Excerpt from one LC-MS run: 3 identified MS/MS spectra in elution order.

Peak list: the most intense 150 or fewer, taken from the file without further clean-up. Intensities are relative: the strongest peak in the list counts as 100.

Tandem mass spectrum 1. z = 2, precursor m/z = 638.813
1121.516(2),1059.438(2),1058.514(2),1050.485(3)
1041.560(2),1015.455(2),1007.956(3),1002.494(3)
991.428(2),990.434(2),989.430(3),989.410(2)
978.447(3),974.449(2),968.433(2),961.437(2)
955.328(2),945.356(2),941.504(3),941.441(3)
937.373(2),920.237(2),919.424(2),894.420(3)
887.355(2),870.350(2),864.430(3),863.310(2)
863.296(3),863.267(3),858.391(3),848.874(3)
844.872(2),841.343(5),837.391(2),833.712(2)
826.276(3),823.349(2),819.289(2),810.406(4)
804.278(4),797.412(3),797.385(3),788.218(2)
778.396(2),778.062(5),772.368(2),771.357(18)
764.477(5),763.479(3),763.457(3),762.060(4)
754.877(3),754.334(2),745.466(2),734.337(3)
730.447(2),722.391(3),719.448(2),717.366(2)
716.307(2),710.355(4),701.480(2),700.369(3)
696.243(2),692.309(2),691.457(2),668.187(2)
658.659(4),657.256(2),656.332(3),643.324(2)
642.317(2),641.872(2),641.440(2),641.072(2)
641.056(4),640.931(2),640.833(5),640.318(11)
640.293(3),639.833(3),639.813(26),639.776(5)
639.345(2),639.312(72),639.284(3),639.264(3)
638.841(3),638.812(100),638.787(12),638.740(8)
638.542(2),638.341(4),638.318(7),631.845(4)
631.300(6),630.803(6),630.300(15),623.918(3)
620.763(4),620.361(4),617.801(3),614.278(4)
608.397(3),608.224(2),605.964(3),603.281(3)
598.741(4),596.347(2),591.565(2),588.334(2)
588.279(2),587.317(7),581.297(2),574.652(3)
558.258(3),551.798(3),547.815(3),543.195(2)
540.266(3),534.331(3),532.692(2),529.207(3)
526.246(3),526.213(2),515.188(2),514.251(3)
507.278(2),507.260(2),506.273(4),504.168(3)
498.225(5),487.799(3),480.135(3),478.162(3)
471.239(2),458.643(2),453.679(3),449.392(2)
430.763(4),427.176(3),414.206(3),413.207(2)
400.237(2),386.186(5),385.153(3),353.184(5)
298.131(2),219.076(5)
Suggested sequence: RQEELDSMIR - 95%
Identified fragments: 506.273 y_4, 414.206 b_3, 656.332 b_5, 771.357 b_6, 386.186 b_6++, 858.391 b_7, 989.430 b_8, 974.449 y_8-H2O, 754.334 b_6-NH3, 961.437 a_8, 630.300 precursor-NH3++, 638.812 precursor++, 507.278 y_4 isotope, 630.803 precursor-NH3++ isotope, 631.300 precursor-NH3++ 2nd isotope, 990.434 b_8 isotope

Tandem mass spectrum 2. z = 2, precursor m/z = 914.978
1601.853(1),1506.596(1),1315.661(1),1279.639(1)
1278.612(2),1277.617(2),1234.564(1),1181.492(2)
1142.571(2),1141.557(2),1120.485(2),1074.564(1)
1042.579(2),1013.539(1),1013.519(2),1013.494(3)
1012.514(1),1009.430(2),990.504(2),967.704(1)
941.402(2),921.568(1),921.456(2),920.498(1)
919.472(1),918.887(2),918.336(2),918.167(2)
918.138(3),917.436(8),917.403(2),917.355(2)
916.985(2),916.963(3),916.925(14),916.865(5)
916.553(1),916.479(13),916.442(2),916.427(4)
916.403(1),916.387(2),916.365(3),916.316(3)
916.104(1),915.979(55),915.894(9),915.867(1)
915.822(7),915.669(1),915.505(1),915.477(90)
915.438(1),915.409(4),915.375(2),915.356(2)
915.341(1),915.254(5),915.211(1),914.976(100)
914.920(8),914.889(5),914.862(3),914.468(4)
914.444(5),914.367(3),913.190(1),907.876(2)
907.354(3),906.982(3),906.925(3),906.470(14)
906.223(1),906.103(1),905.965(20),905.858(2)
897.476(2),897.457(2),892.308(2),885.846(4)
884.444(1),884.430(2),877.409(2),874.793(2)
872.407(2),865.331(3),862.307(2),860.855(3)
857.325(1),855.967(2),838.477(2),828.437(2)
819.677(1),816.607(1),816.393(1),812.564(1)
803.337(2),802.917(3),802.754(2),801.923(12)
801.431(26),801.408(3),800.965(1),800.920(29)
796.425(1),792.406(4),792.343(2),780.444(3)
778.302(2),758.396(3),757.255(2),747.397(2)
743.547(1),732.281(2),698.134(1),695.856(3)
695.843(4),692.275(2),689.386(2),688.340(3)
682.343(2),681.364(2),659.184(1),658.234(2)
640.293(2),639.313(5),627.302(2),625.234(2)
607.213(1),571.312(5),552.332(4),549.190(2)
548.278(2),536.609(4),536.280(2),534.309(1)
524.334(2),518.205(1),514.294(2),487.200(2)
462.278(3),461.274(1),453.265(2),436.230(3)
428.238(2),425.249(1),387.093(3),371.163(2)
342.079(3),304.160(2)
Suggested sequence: EVPLLHQQQGQGPLER - 99%
Identified fragments: 304.160 y_2, 514.294 y_4, 571.312 y_5, 884.444 y_8, 1012.514 y_9, 1277.617 y_11, 639.313 y_11++, 695.856 y_12++, 800.920 y_14++, 552.332 b_5, 689.386 b_6, 1315.661 b_12, 681.364 y_6-H2O, 682.343 y_6-NH3, 792.406 y_14-NH3++, 524.334 a_5, 905.965 precursor-H2O++, 914.976 precursor++, 371.163 int(QGQG), 906.470 precursor-H2O++ isotope, 1013.519 y_9 isotope, 1278.612 y_11 isotope

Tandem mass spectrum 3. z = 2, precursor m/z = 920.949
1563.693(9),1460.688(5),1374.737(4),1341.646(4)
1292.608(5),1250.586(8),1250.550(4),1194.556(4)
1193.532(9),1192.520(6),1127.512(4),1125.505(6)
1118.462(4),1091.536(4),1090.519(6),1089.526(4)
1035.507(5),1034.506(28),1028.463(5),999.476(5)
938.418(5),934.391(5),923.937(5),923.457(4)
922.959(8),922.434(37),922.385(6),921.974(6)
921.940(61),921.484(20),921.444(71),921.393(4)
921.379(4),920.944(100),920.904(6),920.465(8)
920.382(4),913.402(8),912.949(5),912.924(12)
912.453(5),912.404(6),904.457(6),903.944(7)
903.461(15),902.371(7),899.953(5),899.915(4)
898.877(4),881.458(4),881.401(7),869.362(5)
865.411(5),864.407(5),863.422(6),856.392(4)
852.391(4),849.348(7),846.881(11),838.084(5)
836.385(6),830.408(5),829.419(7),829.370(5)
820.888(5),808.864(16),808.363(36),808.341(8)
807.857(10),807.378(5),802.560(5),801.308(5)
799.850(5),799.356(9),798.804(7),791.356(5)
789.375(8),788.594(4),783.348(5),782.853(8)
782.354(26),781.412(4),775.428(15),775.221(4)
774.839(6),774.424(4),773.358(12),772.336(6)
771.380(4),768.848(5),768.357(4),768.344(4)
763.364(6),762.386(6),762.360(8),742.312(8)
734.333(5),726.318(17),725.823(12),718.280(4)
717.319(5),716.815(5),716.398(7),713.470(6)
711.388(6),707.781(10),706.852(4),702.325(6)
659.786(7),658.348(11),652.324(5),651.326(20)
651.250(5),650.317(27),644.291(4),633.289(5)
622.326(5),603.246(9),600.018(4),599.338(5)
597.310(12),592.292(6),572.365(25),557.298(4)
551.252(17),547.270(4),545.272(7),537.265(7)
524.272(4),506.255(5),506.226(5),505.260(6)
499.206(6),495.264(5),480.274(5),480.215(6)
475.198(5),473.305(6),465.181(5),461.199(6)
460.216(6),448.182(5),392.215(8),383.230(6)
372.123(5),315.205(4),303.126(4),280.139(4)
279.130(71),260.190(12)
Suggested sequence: ILYDSSQMESDVNVLK - 90%
Identified fragments: 260.190 y_2, 473.305 y_4, 572.365 y_5, 774.424 y_7, 903.461 y_8, 1034.506 y_9, 807.857 y_14++, 864.407 y_15++, 505.260 b_4, 592.292 b_5, 807.378 b_7, 938.418 b_8, 799.356 y_14-NH3++, 789.375 b_7-H2O, 1563.693 b_14-H2O, 920.944 precursor++, 904.457 y_8 isotope, 921.444 precursor++ isotope, 921.940 precursor++ 2nd isotope, 922.434 precursor++ 3rd isotope, 1035.507 y_9 isotope

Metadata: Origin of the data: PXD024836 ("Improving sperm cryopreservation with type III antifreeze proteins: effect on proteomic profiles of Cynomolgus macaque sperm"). Sample details: organism: Macaca fascicularis; material: sperm. The proteins were cleaved with trypsin. Instrument used: timsTOF Pro.